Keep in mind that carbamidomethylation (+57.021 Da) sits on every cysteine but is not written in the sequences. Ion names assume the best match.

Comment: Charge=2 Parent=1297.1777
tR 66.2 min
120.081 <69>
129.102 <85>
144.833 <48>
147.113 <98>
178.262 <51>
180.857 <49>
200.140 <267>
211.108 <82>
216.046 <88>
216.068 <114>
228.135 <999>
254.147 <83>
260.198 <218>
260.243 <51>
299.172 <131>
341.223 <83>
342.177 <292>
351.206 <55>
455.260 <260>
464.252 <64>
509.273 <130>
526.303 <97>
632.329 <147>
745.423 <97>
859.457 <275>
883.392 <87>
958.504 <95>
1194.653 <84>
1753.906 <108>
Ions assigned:
mz,ion
147.113,y1 +K
260.198,y2 +L
632.329,y6
745.423,y7 +I
859.457,y8 +N
958.504,y9 +V
1194.653,y11 +HV
1753.906,y17
228.135,b2 +NL
342.177,b3 +N
455.260,b4 +L
526.303,b5 +A
129.102,y1-H2O
211.108,b2-NH3
509.273,b5-NH3
200.140,a2
299.172,internal NLA
341.223,internal LNL
Sequences that fit:
1) NLNLALNSASAIGCHVVNIGAEDLK (high, 99%)
Elemental formula: C110H185N33O37S | Precursor mass error: +3.0 ppm | Matched intensity: 82% | Backbone bonds with an ion: 12 of 24 | Organism: Mus musculus | Observed mass: 2592.341 Da

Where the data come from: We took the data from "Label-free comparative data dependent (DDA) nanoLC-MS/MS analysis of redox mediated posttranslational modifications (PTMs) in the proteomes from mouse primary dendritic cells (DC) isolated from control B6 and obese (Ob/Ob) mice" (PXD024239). This one is from Mus musculus. Protease for the digest: trypsin. Spectrometer: Q Exactive HF.